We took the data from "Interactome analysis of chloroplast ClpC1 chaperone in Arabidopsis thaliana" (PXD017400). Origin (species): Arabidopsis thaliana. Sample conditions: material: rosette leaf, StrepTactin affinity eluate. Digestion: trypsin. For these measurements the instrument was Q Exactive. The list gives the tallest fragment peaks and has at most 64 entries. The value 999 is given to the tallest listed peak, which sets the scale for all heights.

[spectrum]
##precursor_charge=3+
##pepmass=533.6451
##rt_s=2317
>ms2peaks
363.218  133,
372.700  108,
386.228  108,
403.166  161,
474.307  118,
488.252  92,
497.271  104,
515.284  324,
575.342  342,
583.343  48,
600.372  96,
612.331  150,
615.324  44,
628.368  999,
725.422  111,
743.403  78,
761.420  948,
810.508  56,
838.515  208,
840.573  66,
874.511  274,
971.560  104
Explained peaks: {"363.218": "b7^2", "372.700": "y6-17^2", "497.271": "b5-18", "515.284": "b5", "575.342": "y5", "600.372": "a6", "628.368": "b6", "725.422": "b7", "761.420": "y6", "810.508": "a8", "838.515": "b8", "874.511": "y7", "971.560": "y8"}
Candidate: SGKIELPLWTDIVK (90%)
Molecular formula: C75H123N17O21
Calculated mass: 1597.9079 Da
Error: +3.5 ppm
Intensity explained: 82%
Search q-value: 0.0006
Order taken from the database: S1-E5, T10-K14